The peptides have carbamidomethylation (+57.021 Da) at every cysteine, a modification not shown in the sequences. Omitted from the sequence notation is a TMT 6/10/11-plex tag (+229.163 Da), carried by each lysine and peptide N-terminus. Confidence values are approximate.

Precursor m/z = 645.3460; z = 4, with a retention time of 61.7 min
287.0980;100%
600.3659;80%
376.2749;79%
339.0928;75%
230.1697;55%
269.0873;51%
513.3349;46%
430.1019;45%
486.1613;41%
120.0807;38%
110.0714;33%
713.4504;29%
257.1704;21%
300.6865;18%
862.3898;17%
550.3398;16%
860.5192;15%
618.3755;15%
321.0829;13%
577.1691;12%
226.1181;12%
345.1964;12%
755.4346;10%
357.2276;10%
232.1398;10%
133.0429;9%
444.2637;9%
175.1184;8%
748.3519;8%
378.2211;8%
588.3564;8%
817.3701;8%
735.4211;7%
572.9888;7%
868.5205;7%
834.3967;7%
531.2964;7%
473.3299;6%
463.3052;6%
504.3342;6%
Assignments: 110.0714 (imm. H) | 133.0429 (imm. C(cam)) | 230.1697 (tag ion) | 345.1964 (b1) | 376.2749 (y1) | 378.2211 (y4^2) | 444.2637 (b2) | 504.3342 (y2) | 531.2964 (b3) | 572.9888 (y13^3) | 600.3659 (y3-H2O) | 618.3755 (y3) | 748.3519 (b5) | 755.4346 (y4) | 834.3967 (a6) | 862.3898 (b6) | 868.5205 (y5)
Putative peptide: DVSCGNPPQVENAIIHNQK
Confidence in the match: 0.90
Alternative assignments: n/a
PTMs: only the fixed ones
Monoisotopic mass: 2577.3375 Da
Precursor mass error: +6.7 ppm
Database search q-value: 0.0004
Protein match: Complement factor H (CFH, Q28085)
Protein positions: 1053-1071
Protein's organism: Bos taurus
Neutral mass: 2577.355 Da
Order not shown by the fragments: C4-G5, P7-I14

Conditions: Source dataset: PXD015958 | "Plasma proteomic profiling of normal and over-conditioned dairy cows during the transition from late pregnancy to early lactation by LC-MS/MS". The biological material was derived from Bos taurus. Sample details: strain: Holstein; material: blood plasma. Proteins were digested with trypsin. Acquisition was done on Q Exactive Plus.